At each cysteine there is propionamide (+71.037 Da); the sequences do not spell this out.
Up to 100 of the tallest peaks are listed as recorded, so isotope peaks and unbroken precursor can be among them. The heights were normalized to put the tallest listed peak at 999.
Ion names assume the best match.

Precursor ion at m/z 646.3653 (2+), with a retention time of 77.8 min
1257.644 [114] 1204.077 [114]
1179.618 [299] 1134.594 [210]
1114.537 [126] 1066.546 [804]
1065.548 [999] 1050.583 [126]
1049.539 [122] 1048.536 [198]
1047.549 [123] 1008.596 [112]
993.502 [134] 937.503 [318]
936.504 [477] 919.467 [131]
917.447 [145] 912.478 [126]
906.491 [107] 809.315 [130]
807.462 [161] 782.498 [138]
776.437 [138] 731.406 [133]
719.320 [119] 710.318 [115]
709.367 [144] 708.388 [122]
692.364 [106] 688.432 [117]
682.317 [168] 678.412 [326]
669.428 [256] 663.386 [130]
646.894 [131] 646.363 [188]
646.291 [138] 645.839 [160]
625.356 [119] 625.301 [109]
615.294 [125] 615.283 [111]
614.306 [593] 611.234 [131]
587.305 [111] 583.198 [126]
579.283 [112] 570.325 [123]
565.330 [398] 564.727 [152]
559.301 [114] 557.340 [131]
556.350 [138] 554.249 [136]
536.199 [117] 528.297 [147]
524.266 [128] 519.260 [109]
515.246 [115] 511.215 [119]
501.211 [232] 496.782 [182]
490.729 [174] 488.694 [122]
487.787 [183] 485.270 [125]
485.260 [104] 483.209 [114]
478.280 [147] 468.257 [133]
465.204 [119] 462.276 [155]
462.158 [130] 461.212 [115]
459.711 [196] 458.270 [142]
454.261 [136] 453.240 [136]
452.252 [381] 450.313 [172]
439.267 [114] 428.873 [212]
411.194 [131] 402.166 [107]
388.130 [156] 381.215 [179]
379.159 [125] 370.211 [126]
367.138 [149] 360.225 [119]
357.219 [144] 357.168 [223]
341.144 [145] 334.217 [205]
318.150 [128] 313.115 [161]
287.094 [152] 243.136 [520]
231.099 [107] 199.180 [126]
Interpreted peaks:
199.180  a2
381.215  y3
452.252  y4
485.260  b4
524.266  y9-H2O++
565.330  y5
614.306  b5
646.363  prec++
678.412  y6
709.367  b6-H2O
807.462  y7
919.467  y8-NH3
936.504  y8
937.503  y8 isotope
1047.549  y9-H2O
1048.536  y9-NH3
1049.539  y9-NH3 isotope
1065.548  y9
1066.546  y9 isotope
Sequence: LLEEEIIAFSK
Reliability: 99%
Modifications: none
Formula: C60H98N12O19
Calculated mass: 1290.7071 Da
Precursor error: +6.9 ppm
Matched intensity: 33%
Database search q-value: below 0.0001
Source protein: Septin-10 (SEPTIN10, Q9P0V9)
Order not fixed by the main ion series: F9-K11

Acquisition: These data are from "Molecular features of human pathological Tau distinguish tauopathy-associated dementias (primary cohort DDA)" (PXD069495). The sample was taken from Homo sapiens. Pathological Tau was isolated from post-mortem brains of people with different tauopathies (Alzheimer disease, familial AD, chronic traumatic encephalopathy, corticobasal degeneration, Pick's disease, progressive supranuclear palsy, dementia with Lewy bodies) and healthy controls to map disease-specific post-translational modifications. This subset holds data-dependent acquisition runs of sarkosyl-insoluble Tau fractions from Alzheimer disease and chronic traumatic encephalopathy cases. Cortex homogenised, sarkosyl-insoluble fraction isolated by ultracentrifugation, FASP trypsin digestion with acrylamide alkylation, C18 desalting; nanoElute C18 90 min gradient on timsTOF Pro in DDA-PASEF mode. The peptides result from digestion with trypsin. Run on timsTOF Pro.